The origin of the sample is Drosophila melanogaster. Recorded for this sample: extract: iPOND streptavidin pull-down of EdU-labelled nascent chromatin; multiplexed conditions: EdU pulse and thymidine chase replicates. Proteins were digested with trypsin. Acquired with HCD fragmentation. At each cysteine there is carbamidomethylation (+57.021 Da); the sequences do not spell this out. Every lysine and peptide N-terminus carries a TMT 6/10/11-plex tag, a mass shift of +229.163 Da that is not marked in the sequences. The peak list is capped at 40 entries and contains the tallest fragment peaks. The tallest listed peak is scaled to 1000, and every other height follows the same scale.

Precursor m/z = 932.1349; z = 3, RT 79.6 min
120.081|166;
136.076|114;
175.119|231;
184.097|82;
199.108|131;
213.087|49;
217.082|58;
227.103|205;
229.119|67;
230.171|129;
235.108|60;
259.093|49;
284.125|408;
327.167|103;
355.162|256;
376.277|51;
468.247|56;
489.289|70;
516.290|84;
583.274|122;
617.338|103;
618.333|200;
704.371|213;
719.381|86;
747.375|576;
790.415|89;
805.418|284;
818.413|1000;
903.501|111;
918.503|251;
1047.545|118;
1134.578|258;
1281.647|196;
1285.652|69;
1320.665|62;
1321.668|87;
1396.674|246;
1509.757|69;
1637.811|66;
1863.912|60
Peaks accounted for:
818.41: b6
747.38: b5
284.13: int. PEG
805.42: y7
1134.58: y10
355.16: int. PEGA
918.50: y8
1396.67: y12
175.12: y1
704.37: y6
227.10: int. PE
618.33: b4
1281.65: y11
120.08: F immonium
199.11: int. PE-CO
230.17: cleaved tag
583.27: int. PEGAID
1047.55: y9
617.34: y5
790.42: a6
719.38: a5
516.29: y4
489.29: b3
1509.76: y13
1285.65: b11
229.12: int. ID
1637.81: y15
1863.91: y17
235.11: int. FS
217.08: int. SE
468.25: int. PEGAI
259.09: int. EE
Best hit: TSAEEALPEGAIDFSELTSTQNVR (prob. 99%)
Mass error: -1.5 ppm
Intensity explained: 90%
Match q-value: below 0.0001
Measured neutral mass: 2793.383 Da